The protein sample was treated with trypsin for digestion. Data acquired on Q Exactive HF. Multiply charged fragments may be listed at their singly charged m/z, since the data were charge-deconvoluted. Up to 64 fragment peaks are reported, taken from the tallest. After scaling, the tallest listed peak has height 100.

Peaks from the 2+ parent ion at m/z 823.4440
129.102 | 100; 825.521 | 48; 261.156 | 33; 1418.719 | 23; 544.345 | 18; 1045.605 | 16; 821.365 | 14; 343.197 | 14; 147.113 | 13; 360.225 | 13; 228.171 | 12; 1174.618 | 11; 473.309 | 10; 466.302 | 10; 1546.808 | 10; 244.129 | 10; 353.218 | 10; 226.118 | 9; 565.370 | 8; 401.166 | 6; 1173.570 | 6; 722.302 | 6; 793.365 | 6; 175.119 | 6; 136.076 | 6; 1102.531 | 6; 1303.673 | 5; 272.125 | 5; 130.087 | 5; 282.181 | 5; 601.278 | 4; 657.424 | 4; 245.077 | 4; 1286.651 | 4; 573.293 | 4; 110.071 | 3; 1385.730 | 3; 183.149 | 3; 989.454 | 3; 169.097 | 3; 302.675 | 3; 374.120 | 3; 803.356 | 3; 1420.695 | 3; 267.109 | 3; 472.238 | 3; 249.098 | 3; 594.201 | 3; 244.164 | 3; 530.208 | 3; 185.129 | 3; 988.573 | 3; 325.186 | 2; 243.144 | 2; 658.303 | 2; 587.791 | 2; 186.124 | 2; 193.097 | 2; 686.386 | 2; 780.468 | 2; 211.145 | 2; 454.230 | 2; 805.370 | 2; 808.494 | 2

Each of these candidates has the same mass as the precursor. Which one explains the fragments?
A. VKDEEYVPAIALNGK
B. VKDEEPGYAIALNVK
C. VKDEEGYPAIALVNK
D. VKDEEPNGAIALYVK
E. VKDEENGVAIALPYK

Answer: C

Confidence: 0.99
Peak labels: y(1)+ at 147.113, y(2)+ at 261.156, y(3)+ at 360.225, y(4)+ at 473.309, y(5)+ at 544.345, y(6)+ at 657.424, y(8)+ at 825.521, y(9)+ at 988.573, y(10)+ at 1045.605, y(12)+ at 1303.673, y(13)+ at 1418.719, y(14)+ at 1546.808, b(2)+ at 228.171, b(3)+ at 343.197, b(4)+ at 472.238, b(5)+ at 601.278, b(6)+ at 658.303, b(7)+ at 821.365, b(9)+ at 989.454, b(10)+ at 1102.531, b(11)+ at 1173.570, b(12)+ at 1286.651, b(13)+ at 1385.730, y(1)-H2O+ at 129.102, y(1)-NH3+ at 130.087, y(2)-H2O+ at 243.144, y(2)-NH3+ at 244.129, y(8)-NH3+ at 808.494, b(2)-NH3+ at 211.145, b(3)-H2O+ at 325.186, b(4)-H2O+ at 454.230, b(7)-H2O+ at 803.356, internal PA at 169.097, internal AI at 185.129, internal DE at 245.077, internal PAI at 282.181, internal PAIA at 353.218, internal DEE at 374.120, internal PAIAL at 466.302, internal PAIALV at 565.370, imm Y at 136.076